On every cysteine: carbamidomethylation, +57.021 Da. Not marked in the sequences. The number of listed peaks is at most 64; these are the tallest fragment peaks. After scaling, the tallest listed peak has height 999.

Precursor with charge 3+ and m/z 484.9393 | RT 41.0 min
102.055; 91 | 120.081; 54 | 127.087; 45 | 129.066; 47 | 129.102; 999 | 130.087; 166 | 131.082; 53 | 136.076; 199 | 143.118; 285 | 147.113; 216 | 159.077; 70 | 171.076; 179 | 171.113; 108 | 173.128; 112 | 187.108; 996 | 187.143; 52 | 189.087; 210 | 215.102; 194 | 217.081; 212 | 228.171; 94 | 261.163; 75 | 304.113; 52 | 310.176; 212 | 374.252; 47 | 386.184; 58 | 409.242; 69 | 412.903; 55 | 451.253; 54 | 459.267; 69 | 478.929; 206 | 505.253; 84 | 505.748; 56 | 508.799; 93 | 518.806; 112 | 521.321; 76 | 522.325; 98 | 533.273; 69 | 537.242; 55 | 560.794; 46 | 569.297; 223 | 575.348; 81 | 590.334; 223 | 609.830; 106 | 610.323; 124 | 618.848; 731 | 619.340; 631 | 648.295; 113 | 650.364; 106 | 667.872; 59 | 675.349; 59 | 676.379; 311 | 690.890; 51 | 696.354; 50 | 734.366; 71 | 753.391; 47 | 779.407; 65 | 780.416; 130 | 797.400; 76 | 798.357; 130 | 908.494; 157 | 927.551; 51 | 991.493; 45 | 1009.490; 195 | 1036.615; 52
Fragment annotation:
147.113 y1 +K
310.176 y2 +Y
409.242 y3 +V
522.325 y4 +L
780.416 y6 +EE
1036.615 y8 +KK
518.806 y8(2+)
575.348 y9(2+) +L
676.379 y11(2+) +DS
451.253 y11(3+)
217.081 b2 +TD
304.113 b3 +S
129.102 y1-H2O
130.087 y1-NH3
667.872 y11-NH3(2+)
189.087 a2
478.929 precursor-H2O(3+)
102.055 immonium E
136.076 immonium Y
Top hit: TDSLKKEELVYK [0.90]
Modified residues: none | Formula: C65H109N15O22 | Calculated mass: 1451.7872 Da | Backbone bonds with an ion: 9 of 11 | Protein match: Transcription termination factor Rho (rho, A0A412YG08) | Protein positions: 27-38 | Organism: Bacteroides intestinalis | Residues the ladder does not order: none

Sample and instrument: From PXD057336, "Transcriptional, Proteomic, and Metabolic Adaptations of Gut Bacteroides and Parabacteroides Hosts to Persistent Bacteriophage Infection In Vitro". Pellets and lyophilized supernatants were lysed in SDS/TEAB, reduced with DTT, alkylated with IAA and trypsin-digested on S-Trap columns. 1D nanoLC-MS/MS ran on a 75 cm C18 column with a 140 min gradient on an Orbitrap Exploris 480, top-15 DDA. Proteolysis was carried out with trypsin. Setup: Orbitrap Exploris 480, HCD.